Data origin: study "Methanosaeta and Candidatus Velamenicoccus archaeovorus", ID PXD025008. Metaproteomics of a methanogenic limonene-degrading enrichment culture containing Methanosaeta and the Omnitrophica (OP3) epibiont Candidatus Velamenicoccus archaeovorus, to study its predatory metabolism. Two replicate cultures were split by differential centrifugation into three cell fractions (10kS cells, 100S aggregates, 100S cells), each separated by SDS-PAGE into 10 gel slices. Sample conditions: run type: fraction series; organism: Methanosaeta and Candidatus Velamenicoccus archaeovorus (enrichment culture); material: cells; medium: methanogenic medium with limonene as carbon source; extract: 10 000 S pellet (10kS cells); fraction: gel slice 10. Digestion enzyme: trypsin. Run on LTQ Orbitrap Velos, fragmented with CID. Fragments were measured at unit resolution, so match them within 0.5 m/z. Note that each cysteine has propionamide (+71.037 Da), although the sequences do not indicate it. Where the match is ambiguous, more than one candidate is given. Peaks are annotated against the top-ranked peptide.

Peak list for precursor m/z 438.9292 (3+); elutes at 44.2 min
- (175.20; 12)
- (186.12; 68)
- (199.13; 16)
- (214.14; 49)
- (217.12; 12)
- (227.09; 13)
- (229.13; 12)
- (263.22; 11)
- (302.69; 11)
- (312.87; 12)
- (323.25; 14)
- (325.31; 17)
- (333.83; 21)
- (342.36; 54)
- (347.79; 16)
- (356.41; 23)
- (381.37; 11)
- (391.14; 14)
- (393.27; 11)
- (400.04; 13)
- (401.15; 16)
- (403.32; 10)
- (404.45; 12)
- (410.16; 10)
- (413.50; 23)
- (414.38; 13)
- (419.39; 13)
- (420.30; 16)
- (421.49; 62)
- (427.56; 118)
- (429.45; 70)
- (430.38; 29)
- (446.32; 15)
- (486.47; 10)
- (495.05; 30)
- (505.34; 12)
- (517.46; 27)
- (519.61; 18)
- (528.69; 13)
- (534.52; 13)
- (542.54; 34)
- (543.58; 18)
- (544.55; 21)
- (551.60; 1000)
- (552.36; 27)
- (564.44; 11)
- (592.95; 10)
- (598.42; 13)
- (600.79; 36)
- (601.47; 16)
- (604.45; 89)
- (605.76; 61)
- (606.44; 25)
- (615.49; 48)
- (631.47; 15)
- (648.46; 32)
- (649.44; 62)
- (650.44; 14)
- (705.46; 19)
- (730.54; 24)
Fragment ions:
  186.12 a(2)
  214.14 b(2)
  356.41 b(6) 2+
  495.05 y(9) 2+
  517.46 y(5)
  551.60 y(10) 2+
  604.45 y(6)
Rank 1: NVIRDISATVVK
Probability correct: 99%
Molecular formula: C57H103N17O18; Explained intensity: 51%; Precursor neutral mass: 1313.766 Da